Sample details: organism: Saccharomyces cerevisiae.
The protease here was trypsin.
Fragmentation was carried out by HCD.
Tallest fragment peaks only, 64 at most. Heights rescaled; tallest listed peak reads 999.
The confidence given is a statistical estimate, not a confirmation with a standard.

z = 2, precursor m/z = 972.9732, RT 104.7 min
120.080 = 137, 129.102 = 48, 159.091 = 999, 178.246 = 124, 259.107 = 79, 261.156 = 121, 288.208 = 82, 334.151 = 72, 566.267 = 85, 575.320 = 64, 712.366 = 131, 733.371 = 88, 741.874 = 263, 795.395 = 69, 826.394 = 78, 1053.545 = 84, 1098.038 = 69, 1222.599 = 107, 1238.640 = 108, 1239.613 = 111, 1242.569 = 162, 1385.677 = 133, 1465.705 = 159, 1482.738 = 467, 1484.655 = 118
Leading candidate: (ac)-SFWPFGQNLNHSNINK
How sure: fairly high
PTMs: acetylation on the N-terminus | Calculated mass: 1943.9278 Da | Precursor error: +2.1 ppm | Matched intensity: 75% | Bonds covered: 7 of 15 | Neutral mass: 1943.932 Da | Order not fixed by the main ion series: S1-W3, G6-Q7, N8-N10, S12-I14, N15-K16
Fragment matches:
- 120.080: imm F
- 129.102: y1-H2O
- 159.091: imm W
- 259.107: b2-H2O
- 261.156: y2
- 575.320: y5
- 712.366: y6
- 733.371: y13-NH3++
- 741.874: y13++
- 826.394: y14-NH3++
- 1053.545: y9
- 1238.640: y11
- 1385.677: y12
- 1465.705: y13-NH3
- 1482.738: y13